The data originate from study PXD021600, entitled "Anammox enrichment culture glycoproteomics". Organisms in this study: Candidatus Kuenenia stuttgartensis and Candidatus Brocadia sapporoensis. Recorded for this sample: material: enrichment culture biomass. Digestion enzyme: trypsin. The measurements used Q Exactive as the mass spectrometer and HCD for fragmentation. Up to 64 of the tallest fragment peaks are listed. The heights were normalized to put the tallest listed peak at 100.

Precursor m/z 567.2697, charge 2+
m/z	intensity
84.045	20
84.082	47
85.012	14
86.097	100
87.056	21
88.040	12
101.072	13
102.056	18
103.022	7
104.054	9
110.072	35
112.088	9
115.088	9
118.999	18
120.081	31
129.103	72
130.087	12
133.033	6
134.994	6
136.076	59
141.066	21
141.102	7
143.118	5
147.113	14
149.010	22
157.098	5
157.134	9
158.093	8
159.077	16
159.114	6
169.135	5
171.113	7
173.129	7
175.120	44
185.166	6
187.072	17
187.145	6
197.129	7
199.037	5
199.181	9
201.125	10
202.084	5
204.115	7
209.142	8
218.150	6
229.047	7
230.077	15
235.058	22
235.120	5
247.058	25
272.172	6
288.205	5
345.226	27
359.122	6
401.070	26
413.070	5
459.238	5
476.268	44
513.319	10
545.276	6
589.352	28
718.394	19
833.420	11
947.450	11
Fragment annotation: 175.12 is y1, 288.21 is y2, 345.23 is y3, 476.27 is y4, 589.35 is y5, 718.39 is y6, 833.42 is y7, 187.07 is b2, 158.09 is y1-NH3, 459.24 is y4-NH3, 159.08 is a2, 359.12 is int NDE, 84.05 is imm E-H2O, 86.10 is imm L/I, 87.06 is imm N, 88.04 is imm D, 102.06 is imm E, 104.05 is imm M, 112.09 is imm R-NH3
Candidates, best first: {"ADNDEIMGIR": "99%"}
PTMs: none
Chemical formula: C45H76N14O18S
Bonds covered: 8 of 9
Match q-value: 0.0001
From protein: Aminodeoxychorismate synthase, subunit II (trpG, Q1Q1G2)
Location: 147-156
Protein's organism: Kuenenia stuttgartiensis
Observed mass: 1132.525 Da